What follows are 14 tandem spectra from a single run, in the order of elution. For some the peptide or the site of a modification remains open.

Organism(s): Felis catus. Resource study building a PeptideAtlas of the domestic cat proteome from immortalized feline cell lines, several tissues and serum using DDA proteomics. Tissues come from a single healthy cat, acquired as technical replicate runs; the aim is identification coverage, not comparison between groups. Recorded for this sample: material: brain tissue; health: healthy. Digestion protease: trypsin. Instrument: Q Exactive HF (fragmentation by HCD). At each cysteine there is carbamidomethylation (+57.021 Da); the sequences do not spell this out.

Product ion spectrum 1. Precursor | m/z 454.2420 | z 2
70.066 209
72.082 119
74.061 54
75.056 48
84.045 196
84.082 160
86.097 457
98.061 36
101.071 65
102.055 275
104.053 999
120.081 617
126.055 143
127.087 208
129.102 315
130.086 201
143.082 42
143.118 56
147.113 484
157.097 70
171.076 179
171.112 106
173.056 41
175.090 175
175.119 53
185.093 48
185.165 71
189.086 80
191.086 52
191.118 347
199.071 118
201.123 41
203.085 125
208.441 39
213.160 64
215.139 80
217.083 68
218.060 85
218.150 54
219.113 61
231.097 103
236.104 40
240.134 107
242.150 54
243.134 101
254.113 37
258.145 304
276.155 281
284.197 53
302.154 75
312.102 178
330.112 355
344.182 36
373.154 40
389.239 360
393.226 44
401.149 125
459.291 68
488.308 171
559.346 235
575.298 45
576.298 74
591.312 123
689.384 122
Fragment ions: 147.11 (y1), 218.15 (y2), 459.29 (y4), 689.38 (y6), 219.11 (b2), 129.10 (y1-H2O), 130.09 (y1-NH3), 201.12 (y2-NH3), 302.15 (b3-H2O), 191.12 (a2), 344.18 (internal TEL), 74.06 (imm. T), 84.05 (imm. E-H2O), 84.08 (imm. K-NH3), 86.10 (imm. L/I), 101.07 (imm. Q), 102.06 (imm. E), 120.08 (imm. F)
Assignment: AFTELQAK
Match probability: 45%

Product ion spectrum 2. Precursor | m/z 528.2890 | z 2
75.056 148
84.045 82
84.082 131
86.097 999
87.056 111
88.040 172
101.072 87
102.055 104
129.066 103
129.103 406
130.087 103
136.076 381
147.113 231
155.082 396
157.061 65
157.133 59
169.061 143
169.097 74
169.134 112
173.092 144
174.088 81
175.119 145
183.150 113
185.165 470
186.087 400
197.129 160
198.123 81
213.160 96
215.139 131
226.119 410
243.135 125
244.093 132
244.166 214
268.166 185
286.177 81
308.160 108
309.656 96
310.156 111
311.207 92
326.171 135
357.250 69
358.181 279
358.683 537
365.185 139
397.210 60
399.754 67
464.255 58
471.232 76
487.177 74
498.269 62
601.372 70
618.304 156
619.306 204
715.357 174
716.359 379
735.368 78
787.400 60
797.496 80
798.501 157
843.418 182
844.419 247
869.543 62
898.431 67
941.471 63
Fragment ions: 147.11 (y1), 244.17 (y2), 357.25 (y3), 843.42 (y7), 213.16 (b2), 129.10 (y1-H2O), 130.09 (y1-NH3), 185.17 (a2), 487.18 (internal NEEN), 84.05 (imm. E-H2O), 84.08 (imm. K-NH3), 86.10 (imm. L/I), 87.06 (imm. N), 102.06 (imm. E)
Assignment: VINEENLPK
Match probability: 75%

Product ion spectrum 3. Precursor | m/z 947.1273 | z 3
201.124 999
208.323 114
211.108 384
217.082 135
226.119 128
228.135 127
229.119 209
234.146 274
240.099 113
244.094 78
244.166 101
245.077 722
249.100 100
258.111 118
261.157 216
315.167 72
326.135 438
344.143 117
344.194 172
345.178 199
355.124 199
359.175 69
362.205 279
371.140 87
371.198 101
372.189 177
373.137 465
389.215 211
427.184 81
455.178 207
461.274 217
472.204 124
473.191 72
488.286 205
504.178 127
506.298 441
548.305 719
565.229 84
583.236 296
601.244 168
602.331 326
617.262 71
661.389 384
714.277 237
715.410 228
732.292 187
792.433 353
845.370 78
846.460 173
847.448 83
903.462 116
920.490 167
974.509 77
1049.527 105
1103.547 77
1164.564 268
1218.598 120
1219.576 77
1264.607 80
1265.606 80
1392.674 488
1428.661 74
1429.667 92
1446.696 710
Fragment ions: nothing assigned
Assignment: not identified

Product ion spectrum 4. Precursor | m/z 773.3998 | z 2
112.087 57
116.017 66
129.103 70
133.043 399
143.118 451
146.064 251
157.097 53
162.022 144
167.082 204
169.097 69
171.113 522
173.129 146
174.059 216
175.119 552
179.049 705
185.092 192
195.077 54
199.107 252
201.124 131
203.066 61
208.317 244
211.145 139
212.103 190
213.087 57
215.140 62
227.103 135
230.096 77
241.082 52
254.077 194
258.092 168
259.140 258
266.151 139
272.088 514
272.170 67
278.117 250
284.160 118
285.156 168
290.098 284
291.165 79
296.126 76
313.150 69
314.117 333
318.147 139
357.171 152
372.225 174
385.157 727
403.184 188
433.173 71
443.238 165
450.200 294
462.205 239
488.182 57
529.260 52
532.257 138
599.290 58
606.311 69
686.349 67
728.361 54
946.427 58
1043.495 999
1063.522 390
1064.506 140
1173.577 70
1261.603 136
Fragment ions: 291.17 (y3), 606.31 (y6), 532.26 (y10++), 1261.60 (y12), 171.11 (b2), 285.16 (b3), 129.10 (y1-H2O), 143.12 (a2)
Assignment: AVNPTPSSWSLDSGK
Match probability: 50%

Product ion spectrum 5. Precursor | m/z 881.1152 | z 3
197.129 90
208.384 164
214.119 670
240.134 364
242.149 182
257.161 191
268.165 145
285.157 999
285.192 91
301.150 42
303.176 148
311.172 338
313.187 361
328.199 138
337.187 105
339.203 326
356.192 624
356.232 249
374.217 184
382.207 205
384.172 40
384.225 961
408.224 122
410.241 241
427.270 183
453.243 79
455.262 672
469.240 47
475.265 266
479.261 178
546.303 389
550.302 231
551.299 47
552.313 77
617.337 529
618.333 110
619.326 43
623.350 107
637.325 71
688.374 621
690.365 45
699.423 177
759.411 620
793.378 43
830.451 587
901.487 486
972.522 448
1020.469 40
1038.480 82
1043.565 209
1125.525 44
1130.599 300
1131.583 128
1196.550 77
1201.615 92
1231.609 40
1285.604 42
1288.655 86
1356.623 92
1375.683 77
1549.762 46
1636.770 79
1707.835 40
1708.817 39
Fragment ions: nothing assigned
Assignment: no peptide assigned

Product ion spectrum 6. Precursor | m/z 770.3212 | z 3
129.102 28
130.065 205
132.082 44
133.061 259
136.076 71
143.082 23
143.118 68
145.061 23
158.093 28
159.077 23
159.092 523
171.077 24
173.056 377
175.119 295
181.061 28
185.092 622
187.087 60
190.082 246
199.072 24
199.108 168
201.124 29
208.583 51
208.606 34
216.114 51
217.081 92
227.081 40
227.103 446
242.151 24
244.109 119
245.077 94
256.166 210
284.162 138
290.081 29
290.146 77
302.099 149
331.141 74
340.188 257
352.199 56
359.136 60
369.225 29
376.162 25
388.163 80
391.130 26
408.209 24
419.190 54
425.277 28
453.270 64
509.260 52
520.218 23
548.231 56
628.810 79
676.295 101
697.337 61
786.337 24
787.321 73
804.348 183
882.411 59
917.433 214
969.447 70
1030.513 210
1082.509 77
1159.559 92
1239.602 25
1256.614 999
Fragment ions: 408.21 (y4), 509.26 (y5), 697.34 (y7), 882.41 (y9), 969.45 (y10), 245.08 (b2), 302.10 (b3), 129.10 (y1-H2O), 217.08 (a2), 136.08 (imm. Y)
Assignment: DEGMYTCELQLSGQSTTSSSK
Match probability: 65%

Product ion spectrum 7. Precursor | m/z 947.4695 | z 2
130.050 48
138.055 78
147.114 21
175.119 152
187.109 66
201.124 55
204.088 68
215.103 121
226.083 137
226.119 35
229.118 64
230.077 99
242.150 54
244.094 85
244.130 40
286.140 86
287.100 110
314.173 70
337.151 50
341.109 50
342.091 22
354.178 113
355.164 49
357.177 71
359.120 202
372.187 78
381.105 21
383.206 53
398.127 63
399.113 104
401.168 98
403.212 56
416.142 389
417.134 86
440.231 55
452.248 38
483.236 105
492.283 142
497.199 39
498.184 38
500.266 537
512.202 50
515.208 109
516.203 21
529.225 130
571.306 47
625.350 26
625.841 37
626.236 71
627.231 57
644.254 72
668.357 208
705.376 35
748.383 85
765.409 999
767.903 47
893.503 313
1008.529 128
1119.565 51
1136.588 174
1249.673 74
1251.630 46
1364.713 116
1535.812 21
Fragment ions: 147.11 (y1), 492.28 (y4), 1251.63 (y12), 1364.71 (y13), 512.20 (b6-H2O)
Assignment: GQESAGIVTSDGNSVPTFK
Match probability: 45%

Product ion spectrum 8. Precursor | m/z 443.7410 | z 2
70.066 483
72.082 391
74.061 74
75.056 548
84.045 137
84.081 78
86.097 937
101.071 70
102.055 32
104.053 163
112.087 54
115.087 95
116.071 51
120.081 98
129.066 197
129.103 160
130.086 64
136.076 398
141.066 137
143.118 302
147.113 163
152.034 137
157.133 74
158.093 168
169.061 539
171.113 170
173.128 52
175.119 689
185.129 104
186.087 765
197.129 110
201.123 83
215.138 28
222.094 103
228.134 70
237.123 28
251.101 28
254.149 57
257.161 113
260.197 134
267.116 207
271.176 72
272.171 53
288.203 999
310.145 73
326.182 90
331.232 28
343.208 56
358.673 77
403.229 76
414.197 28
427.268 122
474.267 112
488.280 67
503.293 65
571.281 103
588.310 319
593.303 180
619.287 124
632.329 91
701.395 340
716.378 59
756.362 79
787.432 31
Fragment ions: nothing assigned
Assignment: no reliable match

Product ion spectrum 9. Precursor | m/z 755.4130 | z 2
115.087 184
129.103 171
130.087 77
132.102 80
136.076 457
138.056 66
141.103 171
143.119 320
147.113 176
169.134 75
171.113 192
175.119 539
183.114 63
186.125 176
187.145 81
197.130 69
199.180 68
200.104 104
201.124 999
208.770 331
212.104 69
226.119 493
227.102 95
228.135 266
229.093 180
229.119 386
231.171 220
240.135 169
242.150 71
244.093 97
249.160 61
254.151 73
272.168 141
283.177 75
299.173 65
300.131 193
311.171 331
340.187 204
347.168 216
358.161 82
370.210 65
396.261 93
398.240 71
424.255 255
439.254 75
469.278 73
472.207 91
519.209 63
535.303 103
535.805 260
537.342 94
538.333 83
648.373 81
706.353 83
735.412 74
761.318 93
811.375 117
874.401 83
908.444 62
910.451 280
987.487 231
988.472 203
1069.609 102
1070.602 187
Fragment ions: 132.10 (y1), 231.17 (y2), 229.12 (b2), 358.16 (b3), 472.21 (b4), 910.45 (b8), 201.12 (a2), 242.15 (internal AAV), 299.17 (internal VQA), 340.19 (internal PEI), 370.21 (internal VQAA), 398.24 (internal VVQA), 439.25 (internal PEIV)
Assignment: DIENPEIVVQAAVL
Match probability: 90%

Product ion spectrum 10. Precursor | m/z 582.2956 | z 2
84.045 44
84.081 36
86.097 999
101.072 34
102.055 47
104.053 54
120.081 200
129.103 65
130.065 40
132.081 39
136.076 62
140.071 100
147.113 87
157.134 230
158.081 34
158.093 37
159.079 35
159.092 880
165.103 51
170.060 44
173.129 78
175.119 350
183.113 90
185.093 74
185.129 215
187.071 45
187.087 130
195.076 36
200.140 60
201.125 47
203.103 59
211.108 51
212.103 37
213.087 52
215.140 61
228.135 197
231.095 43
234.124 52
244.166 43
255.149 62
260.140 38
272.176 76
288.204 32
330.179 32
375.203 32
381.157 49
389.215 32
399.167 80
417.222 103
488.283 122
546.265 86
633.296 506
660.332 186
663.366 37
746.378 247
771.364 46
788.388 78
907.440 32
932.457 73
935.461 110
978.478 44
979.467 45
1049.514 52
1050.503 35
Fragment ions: nothing assigned
Assignment: no peptide assigned
Seems to contain ions of: INFQGDVVDR (2+, m/z 581.80): 175.12 (y1), 228.14 (b2), 375.20 (b3), 389.22 (y3), 488.28 (y4), 660.33 (y6), 788.39 (y7), 935.46 (y8)

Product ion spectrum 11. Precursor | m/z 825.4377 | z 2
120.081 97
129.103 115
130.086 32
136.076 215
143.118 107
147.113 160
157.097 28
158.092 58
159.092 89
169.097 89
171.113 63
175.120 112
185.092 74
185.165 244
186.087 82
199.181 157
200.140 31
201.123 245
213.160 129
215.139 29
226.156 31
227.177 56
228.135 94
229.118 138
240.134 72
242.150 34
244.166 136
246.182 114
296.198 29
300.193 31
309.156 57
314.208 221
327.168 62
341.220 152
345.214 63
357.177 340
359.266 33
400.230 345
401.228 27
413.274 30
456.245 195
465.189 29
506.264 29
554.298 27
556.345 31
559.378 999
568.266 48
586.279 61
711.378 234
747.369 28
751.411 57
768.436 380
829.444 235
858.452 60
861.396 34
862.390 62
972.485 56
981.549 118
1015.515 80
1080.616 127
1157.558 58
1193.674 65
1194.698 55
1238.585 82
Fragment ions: 147.11 (y1), 244.17 (y2), 345.21 (y3), 829.44 (y8), 1015.52 (y9), 213.16 (b2), 314.21 (b3), 129.10 (y1-H2O), 130.09 (y1-NH3), 226.16 (y2-H2O), 296.20 (b3-H2O), 185.17 (a2), 309.16 (internal PTQ-H2O), 327.17 (internal PTQ), 357.18 (internal SATP), 136.08 (imm. Y), 159.09 (imm. W)
Assignment: VLTTGYWPTQSATPK
Match probability: 90%

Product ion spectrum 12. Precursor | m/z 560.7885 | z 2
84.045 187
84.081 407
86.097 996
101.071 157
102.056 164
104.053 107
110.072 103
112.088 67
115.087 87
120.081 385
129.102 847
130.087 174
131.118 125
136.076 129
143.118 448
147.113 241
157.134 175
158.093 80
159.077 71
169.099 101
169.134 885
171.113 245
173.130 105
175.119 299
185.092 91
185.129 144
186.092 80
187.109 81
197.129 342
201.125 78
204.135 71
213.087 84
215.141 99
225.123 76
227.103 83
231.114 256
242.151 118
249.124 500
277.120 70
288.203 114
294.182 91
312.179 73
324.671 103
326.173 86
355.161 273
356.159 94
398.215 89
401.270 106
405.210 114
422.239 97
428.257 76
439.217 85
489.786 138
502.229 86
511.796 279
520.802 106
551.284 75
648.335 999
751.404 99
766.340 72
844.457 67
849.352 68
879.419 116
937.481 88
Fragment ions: 147.11 (y1), 294.18 (y2), 422.24 (y3), 551.28 (y4), 648.34 (y5), 324.67 (y5++), 844.46 (y7), 277.12 (b2), 129.10 (y1-H2O), 130.09 (y1-NH3), 405.21 (y3-NH3), 356.16 (b3-H2O), 102.06 (a1), 249.12 (a2), 326.17 (internal VPE), 355.16 (internal PEQ), 502.23 (internal PEQF), 84.05 (imm. E-H2O), 84.08 (imm. K-NH3), 101.07 (imm. Q), 120.08 (imm. F)
Assignment: EFPVPEQFK
Match probability: 95%

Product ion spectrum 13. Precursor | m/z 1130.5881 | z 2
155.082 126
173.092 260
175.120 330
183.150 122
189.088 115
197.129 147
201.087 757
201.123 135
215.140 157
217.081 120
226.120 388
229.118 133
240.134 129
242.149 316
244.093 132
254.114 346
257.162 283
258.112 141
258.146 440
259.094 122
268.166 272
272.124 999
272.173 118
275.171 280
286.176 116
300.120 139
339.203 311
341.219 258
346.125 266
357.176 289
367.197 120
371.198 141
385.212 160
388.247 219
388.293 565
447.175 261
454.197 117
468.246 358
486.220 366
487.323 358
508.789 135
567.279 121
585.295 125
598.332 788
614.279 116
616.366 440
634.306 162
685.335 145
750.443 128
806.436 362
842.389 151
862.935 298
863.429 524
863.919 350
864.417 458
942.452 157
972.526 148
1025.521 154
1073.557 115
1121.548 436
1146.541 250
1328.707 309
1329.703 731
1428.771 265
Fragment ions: nothing assigned
Assignment: unassigned

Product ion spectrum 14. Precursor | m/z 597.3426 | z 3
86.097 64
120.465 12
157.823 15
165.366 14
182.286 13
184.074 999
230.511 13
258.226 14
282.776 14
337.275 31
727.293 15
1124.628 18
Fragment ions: nothing assigned
Assignment: unknown